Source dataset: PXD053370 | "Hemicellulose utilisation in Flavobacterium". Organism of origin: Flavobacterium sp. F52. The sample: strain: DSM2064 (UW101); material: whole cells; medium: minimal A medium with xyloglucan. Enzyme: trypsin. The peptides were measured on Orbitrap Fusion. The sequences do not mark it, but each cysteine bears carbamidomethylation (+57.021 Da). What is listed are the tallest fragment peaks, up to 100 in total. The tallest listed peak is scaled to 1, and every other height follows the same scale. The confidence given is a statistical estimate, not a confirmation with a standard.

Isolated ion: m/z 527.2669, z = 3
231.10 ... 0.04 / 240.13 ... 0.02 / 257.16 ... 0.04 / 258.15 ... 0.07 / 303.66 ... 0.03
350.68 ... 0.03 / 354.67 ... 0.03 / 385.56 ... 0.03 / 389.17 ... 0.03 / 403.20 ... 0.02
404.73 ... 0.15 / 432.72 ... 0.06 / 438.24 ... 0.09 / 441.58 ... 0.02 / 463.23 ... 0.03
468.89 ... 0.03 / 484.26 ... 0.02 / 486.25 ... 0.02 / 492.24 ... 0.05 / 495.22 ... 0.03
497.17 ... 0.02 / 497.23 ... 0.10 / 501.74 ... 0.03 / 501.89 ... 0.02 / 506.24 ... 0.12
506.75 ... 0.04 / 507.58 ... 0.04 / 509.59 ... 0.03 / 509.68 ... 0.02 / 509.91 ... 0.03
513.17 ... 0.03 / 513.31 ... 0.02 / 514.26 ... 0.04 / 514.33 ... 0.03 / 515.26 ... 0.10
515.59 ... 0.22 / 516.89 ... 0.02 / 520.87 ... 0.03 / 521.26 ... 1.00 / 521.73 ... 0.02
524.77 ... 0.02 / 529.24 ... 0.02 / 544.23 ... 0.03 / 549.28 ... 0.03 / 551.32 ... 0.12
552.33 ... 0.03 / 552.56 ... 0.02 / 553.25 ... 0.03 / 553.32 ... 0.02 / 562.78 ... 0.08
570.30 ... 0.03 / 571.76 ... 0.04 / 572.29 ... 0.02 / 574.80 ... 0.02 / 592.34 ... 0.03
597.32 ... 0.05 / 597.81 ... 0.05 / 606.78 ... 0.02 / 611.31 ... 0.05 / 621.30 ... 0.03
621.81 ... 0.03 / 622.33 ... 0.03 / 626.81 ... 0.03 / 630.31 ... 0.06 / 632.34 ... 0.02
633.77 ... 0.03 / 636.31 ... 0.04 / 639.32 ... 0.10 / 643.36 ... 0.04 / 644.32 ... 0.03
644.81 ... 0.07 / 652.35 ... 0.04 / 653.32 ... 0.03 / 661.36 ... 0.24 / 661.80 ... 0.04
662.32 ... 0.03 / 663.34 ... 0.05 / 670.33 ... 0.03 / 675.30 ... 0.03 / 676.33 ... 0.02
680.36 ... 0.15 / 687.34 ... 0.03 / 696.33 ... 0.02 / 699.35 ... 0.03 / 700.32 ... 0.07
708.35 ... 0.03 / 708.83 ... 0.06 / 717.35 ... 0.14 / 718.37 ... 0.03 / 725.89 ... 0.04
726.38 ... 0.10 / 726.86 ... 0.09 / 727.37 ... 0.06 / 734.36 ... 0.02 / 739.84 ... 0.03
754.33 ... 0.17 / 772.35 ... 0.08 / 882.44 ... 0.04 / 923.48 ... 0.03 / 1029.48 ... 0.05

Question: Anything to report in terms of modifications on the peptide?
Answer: No reportable modification.

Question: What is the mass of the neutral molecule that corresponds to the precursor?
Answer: The expression (m/z − 1.00728) × 3 evaluates to 1578.779 Da.

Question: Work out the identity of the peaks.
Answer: 438.24 is y3, 551.32 is y4, 680.36 is y5, 404.73 is y6(2+), 923.48 is y7, 661.36 is y10(2+), 725.89 is y11(2+), 484.26 is y11(3+), 544.23 is b4, 772.35 is b6, 1029.48 is b8, 653.32 is b10(2+), 717.35 is b11(2+), 257.16 is y2-H2O, 258.15 is y2-NH3, 663.34 is y5-NH3, 652.35 is y10-H2O(2+), 639.32 is b5-H2O, 754.33 is b6-H2O, 882.44 is b7-H2O, 506.24 is b8-H2O(2+), 562.78 is b9-H2O(2+), 644.32 is b10-H2O(2+), 644.81 is b10-NH3(2+), 708.35 is b11-H2O(2+), 708.83 is b11-NH3(2+), 521.26 is prec-H2O(3+), 513.31 is int RIDK, 514.26 is int ERID

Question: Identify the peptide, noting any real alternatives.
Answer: EEERIDKELYQK
Match confidence: 99%
Competing matches: none